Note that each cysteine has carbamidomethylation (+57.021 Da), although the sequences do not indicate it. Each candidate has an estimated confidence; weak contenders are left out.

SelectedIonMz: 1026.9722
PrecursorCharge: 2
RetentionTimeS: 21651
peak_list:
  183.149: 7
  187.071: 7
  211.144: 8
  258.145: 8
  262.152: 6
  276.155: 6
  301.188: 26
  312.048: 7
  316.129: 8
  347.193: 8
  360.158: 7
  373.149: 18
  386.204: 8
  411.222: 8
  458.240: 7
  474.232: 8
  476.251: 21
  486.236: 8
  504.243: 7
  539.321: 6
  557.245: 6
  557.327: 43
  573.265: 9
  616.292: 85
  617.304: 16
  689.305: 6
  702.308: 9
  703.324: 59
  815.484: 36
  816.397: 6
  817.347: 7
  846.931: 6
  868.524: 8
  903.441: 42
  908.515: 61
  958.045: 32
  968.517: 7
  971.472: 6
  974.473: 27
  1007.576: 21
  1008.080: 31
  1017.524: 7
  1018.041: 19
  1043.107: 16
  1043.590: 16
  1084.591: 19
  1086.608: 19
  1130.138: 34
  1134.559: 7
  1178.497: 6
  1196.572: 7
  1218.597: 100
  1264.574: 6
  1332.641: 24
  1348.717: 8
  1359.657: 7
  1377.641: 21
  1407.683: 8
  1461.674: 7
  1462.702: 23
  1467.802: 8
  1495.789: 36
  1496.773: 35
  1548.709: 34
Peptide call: EGFGLSENPFASLSPDEQK selected as M+1
Reliability: 90%
Formula: C90H134N22O33 | Intensity explained: 41% | Protein match: Nucleoporin NUP42 (NUP42, O15504) | Protein's organism: Homo sapiens
Assigned peaks: y5 (616.292), y6 (703.324), y7 (816.397), y8 (903.441), y9 (974.473), y11 (1218.597), y12 (1332.641), y13 (1461.674), y14 (1548.709), b2 (187.071), b5 (504.243), y2-NH3 (258.145), y3-H2O (386.204), b3-H2O (316.129), b4-H2O (373.149), b5-H2O (486.236), b6-H2O (573.265), b7-H2O (702.308), a5 (476.251)

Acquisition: This sample is of Homo sapiens origin. Recorded for this sample: material: cell lysate tryptic digest; method: 1D RP UHPLC-MS/MS, 600 min gradient. Digested with trypsin. Note that fragmentation was by HCD.